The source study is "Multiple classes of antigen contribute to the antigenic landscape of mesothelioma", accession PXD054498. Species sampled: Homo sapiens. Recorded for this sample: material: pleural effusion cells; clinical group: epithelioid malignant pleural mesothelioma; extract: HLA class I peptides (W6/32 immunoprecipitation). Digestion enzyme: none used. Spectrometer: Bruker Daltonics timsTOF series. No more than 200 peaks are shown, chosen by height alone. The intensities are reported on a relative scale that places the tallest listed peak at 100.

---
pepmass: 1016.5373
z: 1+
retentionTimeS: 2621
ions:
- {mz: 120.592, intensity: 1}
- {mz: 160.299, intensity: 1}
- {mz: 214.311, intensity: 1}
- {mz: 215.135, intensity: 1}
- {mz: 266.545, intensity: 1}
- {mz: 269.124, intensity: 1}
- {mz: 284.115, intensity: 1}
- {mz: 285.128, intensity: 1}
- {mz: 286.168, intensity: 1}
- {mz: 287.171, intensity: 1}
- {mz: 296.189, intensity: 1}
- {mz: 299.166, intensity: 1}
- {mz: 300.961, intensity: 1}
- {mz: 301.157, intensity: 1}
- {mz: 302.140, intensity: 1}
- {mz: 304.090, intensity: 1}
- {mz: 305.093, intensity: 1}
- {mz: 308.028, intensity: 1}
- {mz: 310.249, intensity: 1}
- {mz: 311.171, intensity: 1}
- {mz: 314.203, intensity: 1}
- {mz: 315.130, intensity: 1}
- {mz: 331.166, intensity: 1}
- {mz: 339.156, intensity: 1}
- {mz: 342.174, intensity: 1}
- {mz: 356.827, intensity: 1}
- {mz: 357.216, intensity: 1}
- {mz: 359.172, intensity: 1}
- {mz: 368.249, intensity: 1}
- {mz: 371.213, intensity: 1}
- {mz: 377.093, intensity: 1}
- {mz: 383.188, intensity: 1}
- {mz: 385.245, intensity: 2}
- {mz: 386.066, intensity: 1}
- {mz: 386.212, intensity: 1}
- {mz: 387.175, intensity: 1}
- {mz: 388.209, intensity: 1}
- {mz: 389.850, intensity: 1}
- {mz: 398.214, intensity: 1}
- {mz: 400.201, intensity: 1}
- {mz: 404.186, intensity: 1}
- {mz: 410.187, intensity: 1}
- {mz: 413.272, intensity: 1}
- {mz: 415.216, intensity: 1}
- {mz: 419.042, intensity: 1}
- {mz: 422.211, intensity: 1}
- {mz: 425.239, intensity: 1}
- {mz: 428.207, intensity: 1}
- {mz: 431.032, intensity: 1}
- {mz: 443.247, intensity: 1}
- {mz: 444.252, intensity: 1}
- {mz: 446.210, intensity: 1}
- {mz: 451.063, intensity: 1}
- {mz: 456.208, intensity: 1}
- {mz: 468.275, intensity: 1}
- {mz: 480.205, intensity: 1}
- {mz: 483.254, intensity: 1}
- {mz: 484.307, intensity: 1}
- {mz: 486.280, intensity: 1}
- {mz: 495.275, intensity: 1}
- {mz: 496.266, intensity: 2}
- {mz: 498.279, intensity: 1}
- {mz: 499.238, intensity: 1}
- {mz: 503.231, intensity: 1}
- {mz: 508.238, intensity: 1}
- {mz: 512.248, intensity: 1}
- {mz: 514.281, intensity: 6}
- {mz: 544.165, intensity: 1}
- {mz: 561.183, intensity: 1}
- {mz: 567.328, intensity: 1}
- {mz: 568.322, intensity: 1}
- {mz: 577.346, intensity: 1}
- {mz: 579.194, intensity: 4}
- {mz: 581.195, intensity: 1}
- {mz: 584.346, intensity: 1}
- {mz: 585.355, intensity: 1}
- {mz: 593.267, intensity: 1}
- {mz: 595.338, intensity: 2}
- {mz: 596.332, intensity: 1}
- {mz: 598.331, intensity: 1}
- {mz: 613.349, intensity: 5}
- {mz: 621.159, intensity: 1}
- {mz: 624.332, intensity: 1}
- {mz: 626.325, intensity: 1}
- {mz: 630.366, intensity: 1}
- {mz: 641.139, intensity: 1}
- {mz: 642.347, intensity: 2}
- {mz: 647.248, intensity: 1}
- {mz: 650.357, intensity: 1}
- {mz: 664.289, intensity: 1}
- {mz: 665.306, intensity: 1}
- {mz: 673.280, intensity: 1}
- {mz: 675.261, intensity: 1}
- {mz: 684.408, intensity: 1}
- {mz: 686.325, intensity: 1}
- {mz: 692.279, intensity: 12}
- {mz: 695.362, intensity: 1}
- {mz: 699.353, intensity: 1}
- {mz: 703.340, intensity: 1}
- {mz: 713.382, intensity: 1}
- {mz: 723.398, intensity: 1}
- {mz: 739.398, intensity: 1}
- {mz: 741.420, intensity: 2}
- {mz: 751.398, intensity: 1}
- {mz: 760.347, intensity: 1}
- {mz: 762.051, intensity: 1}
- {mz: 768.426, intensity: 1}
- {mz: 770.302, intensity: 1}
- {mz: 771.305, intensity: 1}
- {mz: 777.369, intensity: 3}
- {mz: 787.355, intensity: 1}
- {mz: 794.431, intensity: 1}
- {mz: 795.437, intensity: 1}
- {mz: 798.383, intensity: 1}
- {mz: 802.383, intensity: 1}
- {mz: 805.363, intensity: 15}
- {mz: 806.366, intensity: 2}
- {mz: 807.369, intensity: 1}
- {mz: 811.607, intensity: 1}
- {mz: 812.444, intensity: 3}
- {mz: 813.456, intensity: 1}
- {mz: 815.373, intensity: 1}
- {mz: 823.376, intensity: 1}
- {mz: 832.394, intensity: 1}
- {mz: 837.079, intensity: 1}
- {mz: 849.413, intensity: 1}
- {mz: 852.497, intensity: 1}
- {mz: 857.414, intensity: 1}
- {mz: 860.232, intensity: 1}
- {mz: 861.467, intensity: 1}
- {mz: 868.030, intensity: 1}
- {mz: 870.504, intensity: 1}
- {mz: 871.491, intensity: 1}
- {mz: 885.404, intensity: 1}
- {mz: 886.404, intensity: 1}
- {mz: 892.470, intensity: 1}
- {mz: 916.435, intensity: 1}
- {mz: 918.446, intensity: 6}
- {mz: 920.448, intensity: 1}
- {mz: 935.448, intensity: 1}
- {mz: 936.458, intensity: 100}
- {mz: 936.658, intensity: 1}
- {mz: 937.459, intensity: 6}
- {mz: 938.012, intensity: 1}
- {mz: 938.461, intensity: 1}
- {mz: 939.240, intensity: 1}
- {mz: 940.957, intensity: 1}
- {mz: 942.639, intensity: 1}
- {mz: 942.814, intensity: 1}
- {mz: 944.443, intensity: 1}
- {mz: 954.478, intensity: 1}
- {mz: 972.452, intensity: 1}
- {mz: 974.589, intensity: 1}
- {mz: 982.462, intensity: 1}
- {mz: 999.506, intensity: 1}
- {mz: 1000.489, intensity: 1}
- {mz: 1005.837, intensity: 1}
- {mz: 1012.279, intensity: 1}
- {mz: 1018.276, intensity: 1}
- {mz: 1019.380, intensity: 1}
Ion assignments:
ion	m/z
b5	514.281
b6	613.349
b8	812.444
b6-18	595.338
b5-18	496.266
b4	385.245
b7	741.420
b7-18	723.398
y3	404.186
p-17	999.506
a6	585.355
y6	703.340
b6-18 13C	596.332
b8 13C	813.456
b3	314.203
b8-18	794.431
b2	215.135
Top hit: TLVAEVQAW (confidence 0.90)
Modifications: none; Chemical formula: C47H73N11O14; Theoretical neutral mass: 1015.5338 Da; Intensity explained: 12%; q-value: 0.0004; Protein: Lysine-specific demethylase 5B (KDM5B, Q9UGL1); Observed mass: 1015.530 Da; Order not shown by the fragments: T1-L2